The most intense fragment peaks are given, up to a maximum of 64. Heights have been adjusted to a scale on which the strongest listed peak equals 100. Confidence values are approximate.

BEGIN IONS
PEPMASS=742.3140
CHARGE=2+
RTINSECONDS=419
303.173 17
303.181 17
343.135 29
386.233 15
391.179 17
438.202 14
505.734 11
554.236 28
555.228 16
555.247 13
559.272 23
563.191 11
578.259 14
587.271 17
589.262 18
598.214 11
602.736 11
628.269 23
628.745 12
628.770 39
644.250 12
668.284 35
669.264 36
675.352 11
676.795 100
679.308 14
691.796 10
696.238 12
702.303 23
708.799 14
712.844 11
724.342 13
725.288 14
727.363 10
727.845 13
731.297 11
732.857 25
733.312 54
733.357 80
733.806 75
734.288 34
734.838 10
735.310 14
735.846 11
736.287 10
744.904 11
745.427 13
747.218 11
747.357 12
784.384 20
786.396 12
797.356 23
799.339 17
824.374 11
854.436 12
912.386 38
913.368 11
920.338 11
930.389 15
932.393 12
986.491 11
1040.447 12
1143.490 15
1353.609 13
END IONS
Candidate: MPNTQDKDYEDK
Match probability: 99%
Chemical formula: C61H94N16O25S | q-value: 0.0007 | Cleavage: one end was not made by the enzyme
Identified fragments: y3 (391.179) | y4 (554.236) | y10(2+) (628.269) | y11-NH3(2+) (668.284) | y5 (669.264) | y11(2+) (676.795) | parent-H2O(2+) (733.312) | parent-NH3(2+) (733.806) | y6 (797.356) | y7 (912.386) | b8-NH3 (913.368) | b8 (930.389) | y8 (1040.447)

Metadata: Recorded for this sample: organism: Macaca fascicularis; material: sperm. For digestion, trypsin was used. Which instrument? timsTOF Pro.